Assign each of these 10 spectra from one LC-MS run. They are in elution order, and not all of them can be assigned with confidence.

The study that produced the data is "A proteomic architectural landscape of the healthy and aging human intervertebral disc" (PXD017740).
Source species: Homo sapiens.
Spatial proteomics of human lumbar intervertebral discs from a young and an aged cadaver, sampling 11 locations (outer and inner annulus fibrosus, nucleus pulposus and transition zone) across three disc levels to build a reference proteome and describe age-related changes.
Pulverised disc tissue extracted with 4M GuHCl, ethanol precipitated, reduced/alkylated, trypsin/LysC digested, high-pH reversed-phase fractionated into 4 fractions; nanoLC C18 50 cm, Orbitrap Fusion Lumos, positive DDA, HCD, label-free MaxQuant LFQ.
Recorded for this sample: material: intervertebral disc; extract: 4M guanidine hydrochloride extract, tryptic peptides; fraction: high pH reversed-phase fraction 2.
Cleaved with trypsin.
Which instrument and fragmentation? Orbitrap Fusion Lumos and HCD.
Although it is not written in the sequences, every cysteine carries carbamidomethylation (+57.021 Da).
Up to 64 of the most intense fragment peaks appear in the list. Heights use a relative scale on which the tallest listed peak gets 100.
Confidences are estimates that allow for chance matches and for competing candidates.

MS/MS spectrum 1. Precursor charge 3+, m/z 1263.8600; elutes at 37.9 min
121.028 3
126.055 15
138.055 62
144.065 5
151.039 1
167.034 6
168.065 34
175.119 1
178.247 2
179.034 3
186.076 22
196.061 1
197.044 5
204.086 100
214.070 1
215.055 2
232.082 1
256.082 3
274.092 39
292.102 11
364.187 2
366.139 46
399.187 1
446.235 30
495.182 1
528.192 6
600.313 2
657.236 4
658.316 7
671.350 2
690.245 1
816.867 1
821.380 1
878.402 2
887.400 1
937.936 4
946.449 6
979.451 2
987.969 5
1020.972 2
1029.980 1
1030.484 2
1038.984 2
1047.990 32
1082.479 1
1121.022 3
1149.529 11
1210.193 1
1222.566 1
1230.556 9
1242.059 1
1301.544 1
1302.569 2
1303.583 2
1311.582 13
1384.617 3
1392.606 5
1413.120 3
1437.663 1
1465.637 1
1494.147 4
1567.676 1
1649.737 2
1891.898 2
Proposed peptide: TVYVHAN[Glycan:HexNAc4Hex4Fuc1NeuAc1]QTGYPDPSSR [90%]
Assignments: 204.086 = HexNAc, 138.055 = HexNAc fragment, 366.139 = HexHexNAc, 274.092 = NeuAc-H2O, 168.065 = HexNAc-2H2O, 1047.990 = Y1++, 446.235 = y4, 186.076 = HexNAc-H2O, 1311.582 = Y4++, 292.102 = NeuAc, 1149.529 = Y2++, 1230.556 = Y3++, 658.316 = y6, 946.449 = Y0++, 528.192 = Hex2HexNAc, 144.065 = HexNAc fragment, 1392.606 = Y5++, 657.236 = HexHexNAcNeuAc, 1121.022 = Y1+Fuc++, 600.313 = b5, 878.402 = y8, 671.350 = b6, 979.451 = y9, 364.187 = b3, 1891.898 = Y0, 821.380 = y7, 1222.566 = Y2+Fuc++, 175.119 = y1

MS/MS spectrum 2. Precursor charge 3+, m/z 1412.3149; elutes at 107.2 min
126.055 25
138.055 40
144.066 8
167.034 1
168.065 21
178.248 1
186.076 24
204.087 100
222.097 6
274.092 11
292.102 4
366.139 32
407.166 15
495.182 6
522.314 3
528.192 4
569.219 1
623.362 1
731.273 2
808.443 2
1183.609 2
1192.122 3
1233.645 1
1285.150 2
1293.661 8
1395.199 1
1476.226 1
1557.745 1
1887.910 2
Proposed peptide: unassigned

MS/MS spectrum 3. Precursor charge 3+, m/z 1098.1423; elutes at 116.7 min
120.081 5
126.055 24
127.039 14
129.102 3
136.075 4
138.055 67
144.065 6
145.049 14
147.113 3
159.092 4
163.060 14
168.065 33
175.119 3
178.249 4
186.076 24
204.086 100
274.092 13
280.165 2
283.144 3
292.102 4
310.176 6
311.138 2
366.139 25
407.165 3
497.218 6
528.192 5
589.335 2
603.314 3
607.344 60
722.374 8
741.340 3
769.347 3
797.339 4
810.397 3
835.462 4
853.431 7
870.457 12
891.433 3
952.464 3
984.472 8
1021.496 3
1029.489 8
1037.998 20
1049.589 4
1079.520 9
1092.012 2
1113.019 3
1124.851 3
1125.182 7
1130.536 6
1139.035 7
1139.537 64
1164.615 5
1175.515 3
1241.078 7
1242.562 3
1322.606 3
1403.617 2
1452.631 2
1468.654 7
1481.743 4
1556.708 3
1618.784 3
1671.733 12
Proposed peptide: YFWYHNDTLLDPSLYK carrying about 1216 Da of N-glycan of unsettled composition, taking the precursor as the M+1 isotope peak [90%]
Assignments: 204.086 = HexNAc, 138.055 = HexNAc fragment, 1139.537 = Y1++, 607.344 = y5, 168.065 = HexNAc-2H2O, 366.139 = HexHexNAc, 186.076 = HexNAc-H2O, 1037.998 = Y0++, 722.374 = y6, 1241.078 = Y2++, 1468.654 = b11, 144.065 = HexNAc fragment, 497.218 = b3, 310.176 = y2, 120.081 = Imm-F, 528.192 = Hex2HexNAc, 1164.615 = y10, 835.462 = y7, 1049.589 = y9, 136.075 = Imm-Y, 797.339 = b5, 159.092 = Imm-W, 129.102 = y1-H2O, 147.113 = y1, 283.144 = a2, 769.347 = a5, 589.335 = y5-H2O, 311.138 = b2

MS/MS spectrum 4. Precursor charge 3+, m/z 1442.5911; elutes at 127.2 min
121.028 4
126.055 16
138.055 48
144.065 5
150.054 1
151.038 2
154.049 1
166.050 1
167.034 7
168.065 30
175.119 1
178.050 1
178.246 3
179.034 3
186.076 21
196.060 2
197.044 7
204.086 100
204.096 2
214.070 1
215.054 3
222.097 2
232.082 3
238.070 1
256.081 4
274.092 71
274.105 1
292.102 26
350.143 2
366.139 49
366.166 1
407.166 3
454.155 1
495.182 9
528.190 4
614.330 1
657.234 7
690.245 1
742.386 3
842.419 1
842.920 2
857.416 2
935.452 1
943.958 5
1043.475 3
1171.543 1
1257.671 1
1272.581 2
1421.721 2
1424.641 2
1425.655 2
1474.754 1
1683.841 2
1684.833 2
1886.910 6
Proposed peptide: LANLTQGEDQYYLR plus an N-glycan near 2642 Da; its composition is open [90%]
Assignments: 204.086 = HexNAc, 274.092 = NeuAc-H2O, 366.139 = HexHexNAc, 138.055 = HexNAc fragment, 168.065 = HexNAc-2H2O, 292.102 = NeuAc, 186.076 = HexNAc-H2O, 657.234 = HexHexNAcNeuAc, 1886.910 = Y1, 144.065 = HexNAc fragment, 943.958 = Y1++, 528.190 = Hex2HexNAc, 1043.475 = y8, 742.386 = y5, 857.416 = y6, 1684.833 = Y0 iso1, 842.920 = Y0++ iso1, 1272.581 = y10, 1683.841 = Y0, 1171.543 = y9, 842.419 = Y0++, 175.119 = y1, 614.330 = y4

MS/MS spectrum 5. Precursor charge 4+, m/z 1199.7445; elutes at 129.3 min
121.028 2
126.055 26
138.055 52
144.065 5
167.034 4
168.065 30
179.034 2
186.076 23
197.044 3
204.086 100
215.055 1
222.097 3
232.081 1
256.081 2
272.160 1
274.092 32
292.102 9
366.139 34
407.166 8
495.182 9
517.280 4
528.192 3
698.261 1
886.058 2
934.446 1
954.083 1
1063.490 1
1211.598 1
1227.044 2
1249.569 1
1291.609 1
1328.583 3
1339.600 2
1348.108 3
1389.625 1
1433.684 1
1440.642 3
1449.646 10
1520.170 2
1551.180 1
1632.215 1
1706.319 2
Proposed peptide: ELPGVCNETMMALWEECKPCLK carrying about 2101 Da of N-glycan of unsettled composition [90%]
Assignments: 204.086 = HexNAc, 138.055 = HexNAc fragment, 366.139 = HexHexNAc, 274.092 = NeuAc-H2O, 168.065 = HexNAc-2H2O, 186.076 = HexNAc-H2O, 1449.646 = Y1++, 292.102 = NeuAc, 144.065 = HexNAc fragment, 517.280 = y4, 528.192 = Hex2HexNAc, 1348.108 = Y0++, 1227.044 = y20++, 1551.180 = Y2++, 1249.569 = y9, 1063.490 = y8, 934.446 = y7, 1433.684 = y11, 1632.215 = Y3++

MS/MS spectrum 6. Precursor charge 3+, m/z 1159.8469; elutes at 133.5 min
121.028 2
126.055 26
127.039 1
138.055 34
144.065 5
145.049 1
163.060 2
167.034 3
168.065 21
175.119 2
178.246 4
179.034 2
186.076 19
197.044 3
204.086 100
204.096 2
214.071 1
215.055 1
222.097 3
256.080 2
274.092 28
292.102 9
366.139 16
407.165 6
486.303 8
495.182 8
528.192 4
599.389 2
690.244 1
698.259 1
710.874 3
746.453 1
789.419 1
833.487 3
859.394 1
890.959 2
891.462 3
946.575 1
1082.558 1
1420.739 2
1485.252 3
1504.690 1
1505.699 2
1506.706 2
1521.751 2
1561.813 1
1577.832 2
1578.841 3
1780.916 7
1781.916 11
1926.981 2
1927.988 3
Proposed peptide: MIEN[Glycan:HexNAc4Hex4Fuc1NeuAc1]GSLSFLPTLR with an M+2 precursor [90%]
Assignments: 204.086 = HexNAc, 138.055 = HexNAc fragment, 274.092 = NeuAc-H2O, 168.065 = HexNAc-2H2O, 186.076 = HexNAc-H2O, 366.139 = HexHexNAc, 1781.916 = Y1 iso1, 292.102 = NeuAc, 486.303 = y4, 1780.916 = Y1, 144.065 = HexNAc fragment, 528.192 = Hex2HexNAc, 1578.841 = Y0 iso1, 1927.988 = Y1+Fuc iso1, 891.462 = Y1++ iso1, 833.487 = y7, 1577.832 = Y0, 599.389 = y5, 890.959 = Y1++, 175.119 = y1, 1926.981 = Y1+Fuc, 746.453 = y6, 789.419 = Y0++, 946.575 = y8

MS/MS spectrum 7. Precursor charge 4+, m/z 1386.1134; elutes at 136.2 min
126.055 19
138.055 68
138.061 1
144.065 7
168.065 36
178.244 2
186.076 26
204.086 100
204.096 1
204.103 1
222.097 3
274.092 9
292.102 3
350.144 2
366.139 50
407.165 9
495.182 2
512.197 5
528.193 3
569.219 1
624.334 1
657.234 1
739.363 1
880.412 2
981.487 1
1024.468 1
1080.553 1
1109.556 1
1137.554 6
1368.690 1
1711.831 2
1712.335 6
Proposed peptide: unidentified

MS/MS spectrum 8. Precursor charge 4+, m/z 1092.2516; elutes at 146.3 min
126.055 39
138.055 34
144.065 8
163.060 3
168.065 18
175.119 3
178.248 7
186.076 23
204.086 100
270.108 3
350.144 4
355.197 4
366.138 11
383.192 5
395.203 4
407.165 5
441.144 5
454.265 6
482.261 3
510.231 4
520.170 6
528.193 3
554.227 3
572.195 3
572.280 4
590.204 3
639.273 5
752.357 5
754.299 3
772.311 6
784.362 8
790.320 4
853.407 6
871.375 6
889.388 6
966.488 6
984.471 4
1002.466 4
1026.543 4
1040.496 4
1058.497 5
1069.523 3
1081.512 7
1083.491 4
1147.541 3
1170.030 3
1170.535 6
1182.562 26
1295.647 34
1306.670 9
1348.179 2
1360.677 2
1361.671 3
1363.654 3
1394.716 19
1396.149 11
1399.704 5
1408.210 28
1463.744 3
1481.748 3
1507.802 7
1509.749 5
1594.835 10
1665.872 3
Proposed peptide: unassigned

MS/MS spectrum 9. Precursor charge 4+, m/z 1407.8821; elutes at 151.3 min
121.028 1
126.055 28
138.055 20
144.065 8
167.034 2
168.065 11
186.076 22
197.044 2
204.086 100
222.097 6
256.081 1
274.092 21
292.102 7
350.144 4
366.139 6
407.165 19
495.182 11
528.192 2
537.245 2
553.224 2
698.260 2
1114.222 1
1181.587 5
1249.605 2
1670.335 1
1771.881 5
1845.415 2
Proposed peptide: not identified

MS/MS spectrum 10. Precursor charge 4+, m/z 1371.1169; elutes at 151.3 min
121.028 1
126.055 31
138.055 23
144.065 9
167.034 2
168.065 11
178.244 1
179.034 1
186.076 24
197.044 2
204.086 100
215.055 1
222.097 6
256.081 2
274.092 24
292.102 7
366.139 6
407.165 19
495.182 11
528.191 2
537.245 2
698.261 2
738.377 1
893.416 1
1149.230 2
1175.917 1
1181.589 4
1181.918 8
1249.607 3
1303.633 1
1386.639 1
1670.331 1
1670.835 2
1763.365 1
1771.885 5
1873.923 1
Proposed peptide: no confident match